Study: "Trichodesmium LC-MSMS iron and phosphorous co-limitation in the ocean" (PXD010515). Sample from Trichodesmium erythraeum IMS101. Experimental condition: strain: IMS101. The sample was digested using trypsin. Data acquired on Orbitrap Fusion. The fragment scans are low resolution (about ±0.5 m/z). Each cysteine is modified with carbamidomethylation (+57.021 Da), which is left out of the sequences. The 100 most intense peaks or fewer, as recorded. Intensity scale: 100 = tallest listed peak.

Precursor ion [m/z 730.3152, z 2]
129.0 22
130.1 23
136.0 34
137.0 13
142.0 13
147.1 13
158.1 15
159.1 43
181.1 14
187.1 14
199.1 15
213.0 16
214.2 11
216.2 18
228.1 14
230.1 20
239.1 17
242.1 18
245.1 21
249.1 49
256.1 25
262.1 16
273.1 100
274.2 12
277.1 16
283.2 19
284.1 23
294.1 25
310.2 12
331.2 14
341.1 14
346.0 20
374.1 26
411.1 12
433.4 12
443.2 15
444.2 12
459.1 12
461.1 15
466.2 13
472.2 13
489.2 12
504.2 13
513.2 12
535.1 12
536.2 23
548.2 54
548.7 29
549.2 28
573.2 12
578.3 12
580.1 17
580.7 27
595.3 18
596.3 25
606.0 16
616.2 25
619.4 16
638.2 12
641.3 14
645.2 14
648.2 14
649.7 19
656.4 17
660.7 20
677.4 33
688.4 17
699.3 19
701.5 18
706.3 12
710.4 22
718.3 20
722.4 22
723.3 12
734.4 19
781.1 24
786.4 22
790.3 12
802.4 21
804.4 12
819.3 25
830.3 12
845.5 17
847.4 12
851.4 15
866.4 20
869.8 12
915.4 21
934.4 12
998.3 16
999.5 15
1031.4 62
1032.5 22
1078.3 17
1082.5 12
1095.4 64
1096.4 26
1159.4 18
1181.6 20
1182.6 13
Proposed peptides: {"NWPM(ox)ESYLEM(ox)K": "99%"}
Modifications: oxidation on M4 and oxidation on M10
Chemical formula: C64H94N14O21S2
Cleavages seen: 7 of 10
From protein: Asparaginase (Tery_4641, Q10VW2)
Residues: 142-152
Precursor neutral mass: 1458.616 Da
Stretches of unproven order: N1-W2, P3-M4, L8-E9
Identified fragments: 147.1 [y1], 294.1 [y2], 536.2 [y4], 699.3 [y5], 786.4 [y6], 915.4 [y7], 1159.4 [y9], 277.1 [y2-NH3], 283.2 [b2-H2O], 284.1 [b2-NH3], 273.1 [a2], 136.0 [imm(Y)], 159.1 [imm(W)]